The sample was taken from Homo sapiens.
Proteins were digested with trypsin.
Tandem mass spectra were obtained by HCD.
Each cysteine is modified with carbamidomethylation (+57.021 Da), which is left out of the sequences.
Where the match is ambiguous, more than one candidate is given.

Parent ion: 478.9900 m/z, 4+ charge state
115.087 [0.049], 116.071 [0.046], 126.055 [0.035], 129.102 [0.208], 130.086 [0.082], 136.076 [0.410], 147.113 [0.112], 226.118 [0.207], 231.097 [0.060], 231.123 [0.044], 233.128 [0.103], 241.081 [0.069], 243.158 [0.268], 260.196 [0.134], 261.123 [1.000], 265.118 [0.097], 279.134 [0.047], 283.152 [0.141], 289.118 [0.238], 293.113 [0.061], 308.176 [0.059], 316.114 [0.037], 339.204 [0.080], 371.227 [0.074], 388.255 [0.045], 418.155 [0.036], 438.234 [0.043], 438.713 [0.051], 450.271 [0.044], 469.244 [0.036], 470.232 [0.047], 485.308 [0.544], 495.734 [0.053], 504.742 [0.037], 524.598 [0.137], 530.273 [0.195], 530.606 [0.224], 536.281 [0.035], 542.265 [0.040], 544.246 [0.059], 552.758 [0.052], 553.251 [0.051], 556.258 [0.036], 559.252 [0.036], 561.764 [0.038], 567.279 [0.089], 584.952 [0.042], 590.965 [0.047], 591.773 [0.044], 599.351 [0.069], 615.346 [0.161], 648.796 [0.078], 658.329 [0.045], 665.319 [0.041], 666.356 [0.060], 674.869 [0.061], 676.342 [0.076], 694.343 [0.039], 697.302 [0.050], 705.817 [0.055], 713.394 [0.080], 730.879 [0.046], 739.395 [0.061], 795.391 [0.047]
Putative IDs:
- [Acetyl]-TYEEGLKHEANNPQLK, probability 99%
PTMs: acetylation on the N-terminus; Elemental formula: C83H129N23O29; Theoretical neutral mass: 1911.9327 Da; Precursor mass error: -0.9 ppm; Share of listed intensity explained: 50%; Protein: Stress-induced-phosphoprotein 1 (STIP1, P31948); Position in protein: 94-109
What each peak is: 147.113 -> y1; 260.196 -> y2; 388.255 -> y3; 485.308 -> y4; 243.158 -> y4²⁺; 599.351 -> y5; 713.394 -> y6; 674.869 -> y12²⁺; 739.395 -> y13²⁺; 536.281 -> y14³⁺; 129.102 -> y1-H2O; 130.086 -> y1-NH3; 371.227 -> y3-NH3; 666.356 -> y12-NH3²⁺; 730.879 -> y13-NH3²⁺; 795.391 -> y14-NH3²⁺; 289.118 -> b2-H2O; 556.258 -> b9-H2O²⁺; 591.773 -> b10-H2O²⁺; 648.796 -> b11-H2O²⁺; 705.817 -> b12-H2O²⁺; 116.071 -> a1; 279.134 -> a2; 226.118 -> int. PQ; 265.118 -> int. YE-CO; 293.113 -> int. YE; 316.114 -> int. EEG; 339.204 -> int. PQL; 136.076 -> immonium Y